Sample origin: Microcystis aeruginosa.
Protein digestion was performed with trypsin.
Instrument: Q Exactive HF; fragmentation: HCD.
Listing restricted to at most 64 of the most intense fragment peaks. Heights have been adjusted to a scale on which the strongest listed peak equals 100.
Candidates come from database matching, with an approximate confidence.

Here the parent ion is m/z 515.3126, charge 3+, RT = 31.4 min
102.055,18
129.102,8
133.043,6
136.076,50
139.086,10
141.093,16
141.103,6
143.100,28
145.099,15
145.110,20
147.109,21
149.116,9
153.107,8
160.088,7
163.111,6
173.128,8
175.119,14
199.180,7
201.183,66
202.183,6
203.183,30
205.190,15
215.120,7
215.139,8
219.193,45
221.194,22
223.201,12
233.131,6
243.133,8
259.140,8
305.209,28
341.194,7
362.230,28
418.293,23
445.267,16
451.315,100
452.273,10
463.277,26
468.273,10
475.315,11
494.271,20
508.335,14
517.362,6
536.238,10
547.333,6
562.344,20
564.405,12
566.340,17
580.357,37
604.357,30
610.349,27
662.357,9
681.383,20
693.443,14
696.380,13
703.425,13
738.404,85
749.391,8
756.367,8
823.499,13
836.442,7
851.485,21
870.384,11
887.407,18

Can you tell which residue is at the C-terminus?
Residue: lysine (K).

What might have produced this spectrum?
(itraq8)-GTFAGLIEK(itraq8), very high, 99%

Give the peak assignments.
451.315 y(1), 738.404 b(5), 580.357 y(2), 305.209 intact tag, 362.230 b(1), 610.349 b(3), 463.277 b(2), 851.485 b(6), 681.383 b(4), 562.344 y(2)-H2O, 102.055 imm. E, 445.267 b(2)-H2O, 693.443 y(3)

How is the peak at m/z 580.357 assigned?
That's y(2) at m/z 580.357, in other words the last 2 residues (EK), charge 1+.

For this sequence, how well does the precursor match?
theoretical_mz=515.3150; error=-4.6 ppm.